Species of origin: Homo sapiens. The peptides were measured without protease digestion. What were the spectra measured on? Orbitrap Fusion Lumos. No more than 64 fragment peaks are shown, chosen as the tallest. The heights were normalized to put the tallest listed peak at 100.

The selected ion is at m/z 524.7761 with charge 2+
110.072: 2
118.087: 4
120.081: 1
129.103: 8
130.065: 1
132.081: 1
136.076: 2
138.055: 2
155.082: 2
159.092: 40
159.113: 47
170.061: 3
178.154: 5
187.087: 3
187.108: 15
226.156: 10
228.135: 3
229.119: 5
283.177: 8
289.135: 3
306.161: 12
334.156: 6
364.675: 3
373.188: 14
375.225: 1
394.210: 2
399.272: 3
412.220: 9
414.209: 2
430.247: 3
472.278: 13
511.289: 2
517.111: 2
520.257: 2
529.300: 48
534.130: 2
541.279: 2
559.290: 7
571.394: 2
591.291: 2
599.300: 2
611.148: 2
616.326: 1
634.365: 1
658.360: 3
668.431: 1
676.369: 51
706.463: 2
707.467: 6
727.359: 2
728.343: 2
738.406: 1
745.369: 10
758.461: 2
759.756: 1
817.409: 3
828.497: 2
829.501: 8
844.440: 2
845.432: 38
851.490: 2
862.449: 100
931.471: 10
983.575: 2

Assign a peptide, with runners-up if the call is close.
SVWFGPKEV (99%)

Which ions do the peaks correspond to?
[(862.449, "y(7)"), (676.369, "y(6)"), (529.300, "y(5)"), (159.113, "a(2)"), (159.092, "Imm-W"), (187.108, "b(2)"), (373.188, "b(3)"), (472.278, "y(4)"), (306.161, "internal WF-CO"), (931.471, "b(8)"), (226.156, "internal PK"), (412.220, "internal GPKE"), (283.177, "internal GPK"), (334.156, "internal WF"), (229.119, "y(2)-H2O"), (118.087, "y(1)"), (658.360, "y(6)-H2O"), (430.247, "internal FGPK"), (511.289, "y(5)-H2O"), (844.440, "y(7)-H2O"), (520.257, "b(4)"), (155.082, "internal GP"), (375.225, "y(3)"), (120.081, "Imm-F")]

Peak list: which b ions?
b2, b3, b4 and b8.

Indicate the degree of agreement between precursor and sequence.
A theoretical m/z of 524.7767 puts the error at -1.2 ppm.

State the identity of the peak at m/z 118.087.
The peak at m/z 118.087 is assigned to y(1), which represents the last residue (V), charge 1+.

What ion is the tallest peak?
Peak m/z 862.449 -> y(7): the last 7 residues (WFGPKEV), charge 1+.